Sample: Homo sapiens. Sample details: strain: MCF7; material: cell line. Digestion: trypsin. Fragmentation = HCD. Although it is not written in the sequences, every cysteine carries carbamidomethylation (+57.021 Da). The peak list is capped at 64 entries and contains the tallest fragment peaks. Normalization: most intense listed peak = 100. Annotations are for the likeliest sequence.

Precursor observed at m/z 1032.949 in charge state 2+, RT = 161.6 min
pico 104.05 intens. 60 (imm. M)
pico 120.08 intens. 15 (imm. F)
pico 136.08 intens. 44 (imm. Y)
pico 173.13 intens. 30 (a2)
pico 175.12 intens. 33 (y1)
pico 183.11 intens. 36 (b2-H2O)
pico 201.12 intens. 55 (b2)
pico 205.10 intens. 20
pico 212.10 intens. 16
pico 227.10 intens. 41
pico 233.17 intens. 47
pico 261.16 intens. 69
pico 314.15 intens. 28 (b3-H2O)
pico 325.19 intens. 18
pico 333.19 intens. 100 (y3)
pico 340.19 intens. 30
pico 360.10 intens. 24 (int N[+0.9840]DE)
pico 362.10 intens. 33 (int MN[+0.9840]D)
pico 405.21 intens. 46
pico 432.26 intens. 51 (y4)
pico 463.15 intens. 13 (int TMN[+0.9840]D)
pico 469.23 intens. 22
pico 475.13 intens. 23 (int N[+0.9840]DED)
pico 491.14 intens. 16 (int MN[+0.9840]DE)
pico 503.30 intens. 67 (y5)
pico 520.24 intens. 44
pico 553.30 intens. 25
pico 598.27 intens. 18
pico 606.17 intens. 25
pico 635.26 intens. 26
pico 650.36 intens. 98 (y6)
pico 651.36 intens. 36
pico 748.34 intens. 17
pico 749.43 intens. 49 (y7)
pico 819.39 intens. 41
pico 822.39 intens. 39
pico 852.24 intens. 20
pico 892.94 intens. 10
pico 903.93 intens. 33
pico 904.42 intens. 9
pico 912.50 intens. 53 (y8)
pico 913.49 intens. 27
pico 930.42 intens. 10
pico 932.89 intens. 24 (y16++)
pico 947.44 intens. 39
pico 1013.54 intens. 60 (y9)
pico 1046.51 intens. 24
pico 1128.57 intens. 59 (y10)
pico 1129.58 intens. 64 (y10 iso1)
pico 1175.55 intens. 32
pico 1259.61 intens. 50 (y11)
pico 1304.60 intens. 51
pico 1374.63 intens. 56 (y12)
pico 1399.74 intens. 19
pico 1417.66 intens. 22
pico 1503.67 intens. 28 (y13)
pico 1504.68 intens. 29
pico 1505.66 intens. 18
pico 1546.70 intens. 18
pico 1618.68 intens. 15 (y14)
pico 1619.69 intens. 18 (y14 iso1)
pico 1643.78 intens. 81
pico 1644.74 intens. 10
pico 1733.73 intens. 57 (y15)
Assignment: VTMN[+0.9840]DEDMDTYVFAVGTR 0.99
Chemical formula: C87H133N21O33S2 | Monoisotopic mass: 2063.8816 Da | Explained intensity: 55% | Cleavages seen: 15 of 17 | Taxon: Homo sapiens